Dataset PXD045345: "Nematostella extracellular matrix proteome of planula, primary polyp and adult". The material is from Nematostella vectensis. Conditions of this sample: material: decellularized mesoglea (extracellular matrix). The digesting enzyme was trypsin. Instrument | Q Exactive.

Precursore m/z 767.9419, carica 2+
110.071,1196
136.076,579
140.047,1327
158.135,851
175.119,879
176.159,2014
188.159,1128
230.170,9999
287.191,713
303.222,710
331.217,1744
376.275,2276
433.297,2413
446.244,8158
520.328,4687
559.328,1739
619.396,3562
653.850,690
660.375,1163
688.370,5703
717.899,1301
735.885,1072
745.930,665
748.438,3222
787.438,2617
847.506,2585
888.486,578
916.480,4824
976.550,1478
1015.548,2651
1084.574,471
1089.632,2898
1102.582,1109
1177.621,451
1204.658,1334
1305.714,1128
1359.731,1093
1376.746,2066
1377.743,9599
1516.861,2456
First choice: (+229.16)-TDLEVEVSGK(+229.16), probability 99%
Modifications: a TMT 6/10/11-plex tag on the N-terminus and a TMT 6/10/11-plex tag on K10
Formula: C61[13C]8H117N13[15N]2O23
Theoretical neutral mass: 1533.8656 Da
Backbone bonds with an ion: 9 of 9
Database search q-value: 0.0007
Protein: Ig-like domain-containing protein (NEMVEDRAFT_v1g81070, A7RGM2)
Position in protein: 281-290
Observed mass: 1533.869 Da
Order not shown by the fragments: none
Assignments: 230.170 (intact tag), 303.222 (a1), 331.217 (b1), 376.275 (y1), 433.297 (y2), 446.244 (b2), 520.328 (y3), 559.328 (b3), 619.396 (y4), 660.375 (a4), 688.370 (b4), 748.438 (y5), 787.438 (b5), 847.506 (y6), 888.486 (a6), 916.480 (b6), 976.550 (y7), 1015.548 (b7), 1084.574 (b8-H2O), 1089.632 (y8), 1102.582 (b8), 1204.658 (y9)